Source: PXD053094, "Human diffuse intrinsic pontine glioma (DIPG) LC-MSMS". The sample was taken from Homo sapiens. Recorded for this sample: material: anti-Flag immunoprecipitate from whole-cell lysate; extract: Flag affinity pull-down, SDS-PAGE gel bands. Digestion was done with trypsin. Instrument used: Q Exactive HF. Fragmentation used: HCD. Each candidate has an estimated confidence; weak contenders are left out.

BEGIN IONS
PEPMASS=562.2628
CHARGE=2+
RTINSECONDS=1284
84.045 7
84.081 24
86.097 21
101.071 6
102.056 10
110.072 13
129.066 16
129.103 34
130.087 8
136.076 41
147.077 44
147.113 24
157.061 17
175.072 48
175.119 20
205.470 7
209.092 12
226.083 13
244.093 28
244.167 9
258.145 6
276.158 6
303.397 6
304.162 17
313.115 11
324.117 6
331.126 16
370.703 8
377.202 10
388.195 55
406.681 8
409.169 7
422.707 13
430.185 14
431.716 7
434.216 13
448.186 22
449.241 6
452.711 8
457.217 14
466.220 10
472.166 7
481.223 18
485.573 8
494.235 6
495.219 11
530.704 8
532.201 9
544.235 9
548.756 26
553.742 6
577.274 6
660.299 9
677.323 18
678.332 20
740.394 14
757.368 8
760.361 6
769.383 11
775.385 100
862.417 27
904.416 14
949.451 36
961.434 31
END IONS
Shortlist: {"SSSSPTEATEK": 0.99}
PTMs: none; Elemental formula: C44H74N12O22; Mass error: +6.2 ppm; Bond coverage: 7 of 10; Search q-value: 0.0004; Taxon: Homo sapiens; Neutral mass: 1122.511 Da; Stretches of unproven order: T6-A8
Interpreted peaks:
84.045,Imm-E-H2O
84.081,Imm-K-NH3
102.056,Imm-E
129.103,y1-H2O
130.087,y1-NH3
147.077,a2
147.113,y1
157.061,b2-H2O
175.072,b2
244.093,b3-H2O
258.145,y2-H2O
276.158,y2
331.126,b4-H2O
377.202,y3
388.195,y7++
422.707,y8-H2O++
431.716,y8++
466.220,y9-H2O++
553.742,p-NH3++
678.332,y6
757.368,y7-H2O
775.385,y7
862.417,y8
949.451,y9